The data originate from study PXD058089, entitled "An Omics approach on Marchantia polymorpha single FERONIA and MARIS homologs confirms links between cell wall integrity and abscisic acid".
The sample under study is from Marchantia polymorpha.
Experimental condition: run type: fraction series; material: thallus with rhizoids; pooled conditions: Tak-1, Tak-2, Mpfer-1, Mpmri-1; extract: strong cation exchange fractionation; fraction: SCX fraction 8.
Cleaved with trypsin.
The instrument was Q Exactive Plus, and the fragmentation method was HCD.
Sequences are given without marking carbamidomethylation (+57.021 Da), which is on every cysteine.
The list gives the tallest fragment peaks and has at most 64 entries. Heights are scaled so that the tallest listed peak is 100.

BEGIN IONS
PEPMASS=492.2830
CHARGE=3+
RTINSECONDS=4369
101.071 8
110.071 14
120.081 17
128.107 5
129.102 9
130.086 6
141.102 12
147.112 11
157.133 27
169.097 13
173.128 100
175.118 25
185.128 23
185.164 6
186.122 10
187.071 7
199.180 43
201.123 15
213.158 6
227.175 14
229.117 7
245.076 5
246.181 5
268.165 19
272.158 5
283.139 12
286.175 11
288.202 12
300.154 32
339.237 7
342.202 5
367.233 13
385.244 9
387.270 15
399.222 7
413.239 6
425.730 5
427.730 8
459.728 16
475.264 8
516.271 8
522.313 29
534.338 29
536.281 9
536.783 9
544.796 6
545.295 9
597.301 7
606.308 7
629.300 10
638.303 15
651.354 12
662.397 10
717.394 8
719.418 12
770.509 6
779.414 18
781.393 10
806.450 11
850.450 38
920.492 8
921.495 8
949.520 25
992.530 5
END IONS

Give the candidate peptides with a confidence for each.
ILDAIVAQEPLHR
Chance of being right: 99%

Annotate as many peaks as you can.
mz,ion
175.12,y1
522.31,y4
651.35,y5
779.41,y6
850.45,y7
425.73,y7++
949.52,y8
475.26,y8++
227.18,b2
342.20,b3
413.24,b4
199.18,a2
385.24,a4
300.15,int(LDA)
399.22,int(DAIV)
101.07,imm(Q)
110.07,imm(H)

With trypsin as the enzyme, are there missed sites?
Missed cleavages: none.

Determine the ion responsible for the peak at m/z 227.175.
m/z 227.175, ion b2, the first 2 residues (IL), charge 1+.

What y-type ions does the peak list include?
y1, y4, y5, y6, y7 and y8.